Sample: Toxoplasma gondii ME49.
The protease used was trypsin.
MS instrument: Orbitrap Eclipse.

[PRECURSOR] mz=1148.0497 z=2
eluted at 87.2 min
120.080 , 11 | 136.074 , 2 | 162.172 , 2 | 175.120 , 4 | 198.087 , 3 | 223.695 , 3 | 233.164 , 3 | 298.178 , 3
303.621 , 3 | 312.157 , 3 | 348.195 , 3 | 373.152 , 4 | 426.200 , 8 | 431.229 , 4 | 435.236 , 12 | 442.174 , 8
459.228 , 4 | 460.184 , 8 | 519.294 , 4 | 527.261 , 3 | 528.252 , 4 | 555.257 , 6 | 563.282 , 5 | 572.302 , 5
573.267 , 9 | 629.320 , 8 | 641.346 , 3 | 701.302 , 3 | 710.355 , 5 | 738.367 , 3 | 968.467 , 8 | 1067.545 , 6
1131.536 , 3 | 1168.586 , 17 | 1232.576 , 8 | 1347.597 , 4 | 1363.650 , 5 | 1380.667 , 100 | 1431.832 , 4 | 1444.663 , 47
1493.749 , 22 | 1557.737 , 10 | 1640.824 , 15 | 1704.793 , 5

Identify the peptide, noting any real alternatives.
EGGFSLFLPDTVNAAM(+15.99)GHPYR
P(correct): 99%

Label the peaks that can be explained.
120.08 [imm. F], 136.07 [imm. Y], 175.12 [y(1)], 373.15 [b(4)-H2O], 435.24 [y(3)], 460.18 [b(5)-H2O], 555.26 [y(4)-NH3], 572.30 [y(4)], 573.27 [b(6)-H2O], 629.32 [y(5)], 968.47 [y(9)-CH4SO], 1067.55 [y(10)-CH4SO], 1131.54 [y(10)], 1168.59 [y(11)-CH4SO], 1232.58 [y(11)], 1347.60 [y(12)], 1380.67 [y(13)-CH4SO], 1444.66 [y(13)], 1493.75 [y(14)-CH4SO], 1557.74 [y(14)], 1640.82 [y(15)-CH4SO], 1704.79 [y(15)]

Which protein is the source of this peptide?
Uncharacterized protein (TGME49_250820, A0A125YIE5), residues 373 to 393.

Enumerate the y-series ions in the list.
y1, y3, y4, y5, y10, y11, y12, y13, y14 and y15.

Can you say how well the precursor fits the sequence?
Error +2.5 ppm vs. calculated m/z 1148.0468.

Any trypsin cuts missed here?
Zero.